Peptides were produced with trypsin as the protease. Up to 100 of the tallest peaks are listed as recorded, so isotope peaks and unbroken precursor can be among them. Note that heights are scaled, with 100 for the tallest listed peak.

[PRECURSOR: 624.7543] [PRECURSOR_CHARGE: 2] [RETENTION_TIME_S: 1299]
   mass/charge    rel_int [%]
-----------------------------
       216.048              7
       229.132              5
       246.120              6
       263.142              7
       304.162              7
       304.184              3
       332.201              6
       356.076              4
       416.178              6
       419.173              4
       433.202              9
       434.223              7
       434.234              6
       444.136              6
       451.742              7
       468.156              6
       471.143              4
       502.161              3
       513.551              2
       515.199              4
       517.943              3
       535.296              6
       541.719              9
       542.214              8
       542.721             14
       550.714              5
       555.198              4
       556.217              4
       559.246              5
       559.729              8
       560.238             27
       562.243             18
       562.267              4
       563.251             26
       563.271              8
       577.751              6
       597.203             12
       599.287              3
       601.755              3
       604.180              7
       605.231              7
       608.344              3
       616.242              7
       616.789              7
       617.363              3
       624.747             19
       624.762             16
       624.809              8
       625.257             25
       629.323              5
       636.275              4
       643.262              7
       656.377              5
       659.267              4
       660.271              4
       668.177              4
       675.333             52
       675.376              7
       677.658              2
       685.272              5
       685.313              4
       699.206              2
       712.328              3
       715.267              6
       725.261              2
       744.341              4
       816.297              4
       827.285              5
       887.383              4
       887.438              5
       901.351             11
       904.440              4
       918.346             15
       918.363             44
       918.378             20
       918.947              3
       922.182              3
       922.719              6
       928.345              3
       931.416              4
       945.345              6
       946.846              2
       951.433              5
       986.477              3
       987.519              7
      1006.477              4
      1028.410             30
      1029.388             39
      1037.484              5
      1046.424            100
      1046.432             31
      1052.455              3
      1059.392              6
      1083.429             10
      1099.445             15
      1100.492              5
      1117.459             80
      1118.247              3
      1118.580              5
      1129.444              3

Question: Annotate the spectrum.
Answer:
304.16,y2
433.20,y3
562.24,y4
675.33,y5
918.36,y6
1046.42,y7
1117.46,y8
816.30,b6
945.35,b7
416.18,y3-NH3
1028.41,y7-H2O
1029.39,y7-NH3
515.20,y7-NH3++
1099.45,y8-H2O
550.71,y8-NH3++
616.24,prec-NH3++
556.22,int AQY(ph)L

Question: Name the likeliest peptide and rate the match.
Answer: MAQY(ph)LEEER
Estimated confidence: 99%
Other candidates: n/a